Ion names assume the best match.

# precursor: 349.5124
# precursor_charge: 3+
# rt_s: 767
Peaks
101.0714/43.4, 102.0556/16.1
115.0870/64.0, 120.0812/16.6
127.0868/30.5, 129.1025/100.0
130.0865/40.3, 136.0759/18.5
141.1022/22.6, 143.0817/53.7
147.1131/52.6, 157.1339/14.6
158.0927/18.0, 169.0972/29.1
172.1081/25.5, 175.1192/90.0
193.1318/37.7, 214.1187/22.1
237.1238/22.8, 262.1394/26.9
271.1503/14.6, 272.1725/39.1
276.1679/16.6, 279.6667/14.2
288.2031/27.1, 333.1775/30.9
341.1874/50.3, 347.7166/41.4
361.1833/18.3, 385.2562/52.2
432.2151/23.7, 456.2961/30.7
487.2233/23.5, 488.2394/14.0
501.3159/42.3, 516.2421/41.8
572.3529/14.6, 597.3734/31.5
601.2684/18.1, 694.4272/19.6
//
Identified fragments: immonium E at 102.0556 | y1-NH3 at 158.0927 | y1 at 175.1192 | y3 at 361.1833 | y4 at 432.2151 | b4 at 516.2421
Call: TREEVAADR, probability 90%
Mods: none; Elemental formula: C41H71N15O17; Intensity explained: 16%; Cleavages seen: 4 of 8; Taxon: Chlorella vulgaris; Stretches of unproven order: T1-E4, A7-D8

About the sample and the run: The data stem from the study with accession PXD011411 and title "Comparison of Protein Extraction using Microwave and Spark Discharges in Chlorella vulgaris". The sample derives from Chlorella vulgaris. Cleaved with trypsin. Spectra were acquired by HCD fragmentation; the instrument was Q Exactive.